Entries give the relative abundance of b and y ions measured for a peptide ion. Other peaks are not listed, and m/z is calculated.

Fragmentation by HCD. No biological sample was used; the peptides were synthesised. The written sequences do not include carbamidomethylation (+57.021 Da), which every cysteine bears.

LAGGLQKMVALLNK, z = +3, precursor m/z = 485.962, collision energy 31
m/z 671.8974 intensidad 100 (y13++), m/z 636.3788 intensidad 88 (y12++), m/z 261.1557 intensidad 44 (y2), m/z 185.1284 intensidad 37 (b2), m/z 558.3610 intensidad 32 (y5),
m/z 147.1128 intensidad 24 (y1), m/z 242.1499 intensidad 24 (b3), m/z 788.4698 intensidad 21 (y7), m/z 374.2398 intensidad 20 (y3), m/z 657.4294 intensidad 18 (y6),
m/z 916.5648 intensidad 16 (y8), m/z 487.3239 intensidad 14 (y4), m/z 898.5179 intensidad 12 (b9), m/z 969.5550 intensidad 10 (b10), m/z 799.4495 intensidad 10 (b8),
m/z 299.1714 intensidad 8 (b4), m/z 485.2811 intensidad 7 (b10++), m/z 1082.6390 intensidad 6 (b11), m/z 540.3140 intensidad 6 (b6), m/z 607.8681 intensidad 6 (y11++),
m/z 668.4090 intensidad 6 (b7), m/z 1044.6234 intensidad 5 (y9), m/z 579.3574 intensidad 3 (y10++), m/z 522.8154 intensidad 3 (y9++), m/z 412.2554 intensidad 2 (b5),
m/z 244.1656 intensidad 2 (y4++), m/z 400.2284 intensidad 1 (b8++)

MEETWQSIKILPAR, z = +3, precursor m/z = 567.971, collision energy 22
m/z 721.4117 intensidad 100 (y12++), m/z 785.9330 intensidad 48 (y13++), m/z 261.0904 intensidad 33 (b2), m/z 656.8904 intensidad 26 (y11++), m/z 606.3666 intensidad 13 (y10++),
m/z 513.3269 intensidad 7 (y9++), m/z 343.2088 intensidad 7 (y3), m/z 390.1329 intensidad 6 (b3), m/z 449.2976 intensidad 4 (y8++), m/z 569.3770 intensidad 3 (y5),
m/z 456.2929 intensidad 3 (y4), m/z 491.1806 intensidad 2 (b4), m/z 349.2396 intensidad 2 (y6++), m/z 697.4719 intensidad 2 (y6), m/z 623.8105 intensidad 1 (b10++),
m/z 175.1190 intensidad 1 (y1), m/z 897.5880 intensidad 1 (y8), m/z 680.3525 intensidad 1 (b11++), m/z 805.3185 intensidad 1 (b6), m/z 677.2599 intensidad 1 (b5),
m/z 405.7816 intensidad 1 (y7++), m/z 810.5560 intensidad 1 (y7), m/z 1005.4346 intensidad 1 (b8), m/z 892.3505 intensidad 1 (b7), m/z 1246.6136 intensidad 1 (b10),
m/z 1133.5295 intensidad 1 (b9), m/z 1025.6466 intensidad 1 (y9), m/z 228.6501 intensidad 1 (y4++), m/z 285.1921 intensidad 1 (y5++)

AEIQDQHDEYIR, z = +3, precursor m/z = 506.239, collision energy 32
m/z 658.8151 intensidad 100 (y10++), m/z 201.0870 intensidad 93 (b2), m/z 695.3359 intensidad 68 (y5), m/z 538.2438 intensidad 64 (y8++), m/z 832.3948 intensidad 52 (y6),
m/z 602.2731 intensidad 51 (y9++), m/z 1075.4803 intensidad 43 (y8), m/z 580.3090 intensidad 40 (y4), m/z 416.7010 intensidad 40 (y6++), m/z 175.1190 intensidad 32 (y1),
m/z 451.2664 intensidad 20 (y3), m/z 960.4534 intensidad 18 (y7), m/z 723.3364 intensidad 14 (y11++), m/z 288.2030 intensidad 13 (y2), m/z 480.7303 intensidad 11 (y7++),
m/z 314.1711 intensidad 5 (b3), m/z 1203.5389 intensidad 4 (y9)

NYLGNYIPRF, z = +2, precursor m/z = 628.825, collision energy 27
m/z 866.4519 intensidad 100 (y7), m/z 979.5359 intensidad 69 (y8), m/z 419.2401 intensidad 45 (y3), m/z 278.1135 intensidad 42 (b2), m/z 391.1976 intensidad 32 (b3),
m/z 532.3242 intensidad 18 (y4), m/z 695.3875 intensidad 15 (y5), m/z 809.4304 intensidad 15 (y6), m/z 725.3253 intensidad 4 (b6), m/z 448.2191 intensidad 4 (b4),
m/z 166.0863 intensidad 3 (y1), m/z 490.2716 intensidad 2 (y8++), m/z 322.1874 intensidad 2 (y2), m/z 571.8033 intensidad 2 (y9++), m/z 838.4094 intensidad 2 (b7),
m/z 562.2620 intensidad 1 (b5), m/z 1142.5994 intensidad 1 (y9), m/z 1091.5632 intensidad 1 (b9), m/z 405.2189 intensidad 1 (y6++)

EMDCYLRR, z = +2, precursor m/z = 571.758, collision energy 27
m/z 384.2027 intensidad 100 (y5++), m/z 507.2364 intensidad 40 (y7++), m/z 175.1190 intensidad 20 (y1), m/z 968.3964 intensidad 12 (b7), m/z 441.7162 intensidad 8 (y6++),
m/z 261.0904 intensidad 2 (b2), m/z 607.3674 intensidad 2 (y4), m/z 444.3041 intensidad 1 (y3), m/z 882.4250 intensidad 1 (y6), m/z 331.2201 intensidad 1 (y2),
m/z 767.3981 intensidad 1 (y5), m/z 536.1479 intensidad 1 (b4), m/z 699.2113 intensidad 1 (b5), m/z 376.1173 intensidad 1 (b3)